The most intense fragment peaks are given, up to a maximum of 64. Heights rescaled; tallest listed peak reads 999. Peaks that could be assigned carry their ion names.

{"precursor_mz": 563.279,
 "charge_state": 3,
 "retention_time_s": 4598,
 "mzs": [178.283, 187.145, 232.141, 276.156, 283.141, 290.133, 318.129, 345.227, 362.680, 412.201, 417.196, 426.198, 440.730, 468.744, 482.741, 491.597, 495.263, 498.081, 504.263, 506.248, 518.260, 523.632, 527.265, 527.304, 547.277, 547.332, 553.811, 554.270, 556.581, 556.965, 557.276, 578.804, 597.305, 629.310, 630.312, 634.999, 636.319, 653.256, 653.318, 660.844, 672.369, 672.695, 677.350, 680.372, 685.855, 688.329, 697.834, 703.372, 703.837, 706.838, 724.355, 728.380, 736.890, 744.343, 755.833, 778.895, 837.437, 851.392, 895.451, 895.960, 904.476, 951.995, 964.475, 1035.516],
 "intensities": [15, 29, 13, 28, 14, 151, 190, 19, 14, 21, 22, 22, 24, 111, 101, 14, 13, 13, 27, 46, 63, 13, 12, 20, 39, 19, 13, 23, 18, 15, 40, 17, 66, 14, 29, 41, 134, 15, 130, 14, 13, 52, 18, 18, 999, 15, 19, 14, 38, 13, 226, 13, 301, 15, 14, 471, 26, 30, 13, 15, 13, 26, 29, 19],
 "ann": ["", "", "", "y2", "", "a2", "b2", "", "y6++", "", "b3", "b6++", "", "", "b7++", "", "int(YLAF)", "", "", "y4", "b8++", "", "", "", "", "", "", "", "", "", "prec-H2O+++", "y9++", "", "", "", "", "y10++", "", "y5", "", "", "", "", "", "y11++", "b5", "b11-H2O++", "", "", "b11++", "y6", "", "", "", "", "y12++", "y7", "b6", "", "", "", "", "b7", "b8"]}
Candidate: MWVDRYLAFTEEK (99%)
Mods: none
Calculated mass: 1686.8076 Da
Source protein: AT-rich interactive domain-containing protein 1A (Arid1a, A2BH40)
Protein's organism: Mus musculus
Observed mass: 1686.815 Da
Residues the ladder does not order: T10-E11, E12-K13

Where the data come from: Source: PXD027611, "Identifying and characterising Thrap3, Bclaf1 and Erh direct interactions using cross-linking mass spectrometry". The sample material stems from Mus musculus. Recorded for this sample: strain: mouse embryonic stem cells; material: nuclear extract; treatment: DSSO cross-linking; extract: anti-ARID1A immunoprecipitation, high-pH reversed-phase fractionated. Digestion protease: trypsin. Instrument = Orbitrap Fusion Lumos; fragmentation = CID.